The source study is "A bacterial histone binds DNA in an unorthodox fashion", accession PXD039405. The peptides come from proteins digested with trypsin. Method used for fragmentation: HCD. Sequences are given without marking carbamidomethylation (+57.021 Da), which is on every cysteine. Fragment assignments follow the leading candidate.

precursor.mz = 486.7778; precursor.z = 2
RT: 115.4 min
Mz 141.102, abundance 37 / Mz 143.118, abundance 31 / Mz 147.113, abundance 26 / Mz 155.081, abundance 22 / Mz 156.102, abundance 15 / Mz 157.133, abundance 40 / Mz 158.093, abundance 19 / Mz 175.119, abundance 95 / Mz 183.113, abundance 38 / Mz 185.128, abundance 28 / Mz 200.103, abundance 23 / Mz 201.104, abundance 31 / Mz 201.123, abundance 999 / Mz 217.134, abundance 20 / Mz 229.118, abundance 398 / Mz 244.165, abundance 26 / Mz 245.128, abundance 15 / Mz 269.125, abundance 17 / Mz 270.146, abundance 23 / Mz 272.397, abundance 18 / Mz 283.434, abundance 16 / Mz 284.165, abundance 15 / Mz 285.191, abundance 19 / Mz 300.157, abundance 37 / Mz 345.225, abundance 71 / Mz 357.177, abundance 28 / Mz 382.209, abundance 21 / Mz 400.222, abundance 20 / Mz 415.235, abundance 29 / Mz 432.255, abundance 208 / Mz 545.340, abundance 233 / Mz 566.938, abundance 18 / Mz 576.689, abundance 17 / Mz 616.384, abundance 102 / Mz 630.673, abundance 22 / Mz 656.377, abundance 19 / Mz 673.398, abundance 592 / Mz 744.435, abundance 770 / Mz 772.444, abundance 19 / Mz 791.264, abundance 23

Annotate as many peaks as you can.
157.133 internal-LA-CO; 158.093 y1-NH3; 175.119 y1; 185.128 internal-LA; 200.103 internal-AGA; 201.123 a2; 229.118 b2; 300.157 b3; 345.225 y3; 357.177 b4; 432.255 y4; 545.340 y5; 656.377 y7-NH3; 673.398 y7; 744.435 y8

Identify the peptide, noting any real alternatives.
DLAGALSGLR
Estimated probability: 99%

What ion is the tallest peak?
What appears at m/z 201.123 is a2, namely the first 2 residues (DL), charge 1+, minus CO.

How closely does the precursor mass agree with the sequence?
Theoretical m/z = 486.7773, thus error = +1.1 ppm.

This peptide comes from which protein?
RDD domain-containing protein (B9G79_08855, A0A1Z3N897, Bdellovibrio bacteriovorus), residues 197 to 206.

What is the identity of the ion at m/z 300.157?
The peak at m/z 300.157 is b3: the first 3 residues (DLA), charge 1+.